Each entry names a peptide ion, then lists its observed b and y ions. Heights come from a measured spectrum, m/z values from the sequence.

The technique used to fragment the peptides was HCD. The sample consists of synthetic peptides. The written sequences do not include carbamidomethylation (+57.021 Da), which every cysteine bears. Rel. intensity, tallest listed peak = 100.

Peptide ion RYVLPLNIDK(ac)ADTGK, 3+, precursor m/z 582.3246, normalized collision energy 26
147.113 ... 3 y1
204.134 ... 2 y2
266.666 ... 2 b4²⁺
305.182 ... 9 y3
315.192 ... 28 b5²⁺
331.179 ... 5 y6²⁺
371.734 ... 2 b6²⁺
388.693 ... 6 y7²⁺
419.240 ... 11 b3
420.209 ... 8 y4
428.756 ... 7 b7²⁺
445.235 ... 12 y8²⁺
485.298 ... 6 b8²⁺
491.246 ... 17 y5
502.256 ... 5 y9²⁺
532.324 ... 100 b4
607.325 ... 6 y11²⁺
661.352 ... 26 y6
742.461 ... 41 b6
771.420 ... 2 b13²⁺
776.378 ... 85 y7
799.930 ... 2 b14²⁺
856.504 ... 62 b7
889.463 ... 28 y8
969.588 ... 1 b8
1003.505 ... 30 y9
1084.615 ... 8 b9
1116.589 ... 3 y10

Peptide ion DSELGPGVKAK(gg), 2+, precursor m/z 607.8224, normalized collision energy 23
203.066 ... 5 b2
261.156 ... 9 y1
332.109 ... 47 b3
332.193 ... 7 y2
357.219 ... 7 y6²⁺
385.730 ... 3 y7²⁺
442.272 ... 10 y8²⁺
445.193 ... 26 b4
460.288 ... 20 y3
502.214 ... 33 b5
506.793 ... 8 y9²⁺
550.309 ... 6 y10²⁺
559.356 ... 4 y4
616.378 ... 4 y5
656.289 ... 2 b7
713.430 ... 82 y6
755.357 ... 11 b8
770.452 ... 100 y7
883.536 ... 21 y8
954.489 ... 8 b10
1012.579 ... 2 y9

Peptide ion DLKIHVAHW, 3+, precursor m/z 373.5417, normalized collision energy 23
205.097 ... 28 y1
229.118 ... 8 b2
256.634 ... 5 y4²⁺
304.182 ... 19 b5²⁺
325.164 ... 11 y5²⁺
342.156 ... 9 y2
353.716 ... 3 b6²⁺
357.213 ... 1 b3
381.706 ... 24 y6²⁺
389.235 ... 1 b7²⁺
413.193 ... 18 y3
445.753 ... 100 y7²⁺
457.764 ... 42 b8²⁺
470.297 ... 3 b4
502.295 ... 20 y8²⁺
512.262 ... 22 y4
607.356 ... 8 b5
649.320 ... 7 y5
706.425 ... 1 b6
762.405 ... 3 y6
777.462 ... 8 b7

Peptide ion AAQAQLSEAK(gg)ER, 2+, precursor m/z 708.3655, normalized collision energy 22
143.081 ... 5 b2
175.119 ... 8 y1
271.140 ... 31 b3
304.162 ... 14 y2
342.177 ... 33 b4
470.236 ... 31 b5
537.781 ... 2 y8²⁺
546.299 ... 17 y3
573.299 ... 9 y9²⁺
583.320 ... 41 b6
617.337 ... 26 y4
637.328 ... 37 y10²⁺
670.352 ... 9 b7
672.847 ... 7 y11²⁺
746.379 ... 25 y5
799.394 ... 6 b8
833.411 ... 100 y6
870.432 ... 8 b9
946.495 ... 63 y7
1074.554 ... 48 y8
1112.569 ... 7 b10
1145.591 ... 41 y9
1241.612 ... 4 b11

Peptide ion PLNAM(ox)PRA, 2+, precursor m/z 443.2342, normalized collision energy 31
211.144 ... 31 b2
325.187 ... 14 b3
343.209 ... 20 y3
394.708 ... 1 y7²⁺
396.224 ... 3 b4
490.244 ... 9 y4
543.260 ... 2 b5
561.281 ... 21 y5
675.324 ... 100 y6
788.408 ... 55 y7

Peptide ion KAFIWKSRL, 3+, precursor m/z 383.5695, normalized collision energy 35
200.139 ... 3 b2
252.169 ... 2 y4²⁺
288.203 ... 5 y2
345.208 ... 15 y5²⁺
347.208 ... 11 b3
375.235 ... 86 y3
401.750 ... 10 y6²⁺
460.292 ... 8 b4
475.285 ... 9 y7²⁺
503.330 ... 100 y4
510.803 ... 10 y8²⁺
689.409 ... 90 y5
802.493 ... 26 y6
949.562 ... 1 y7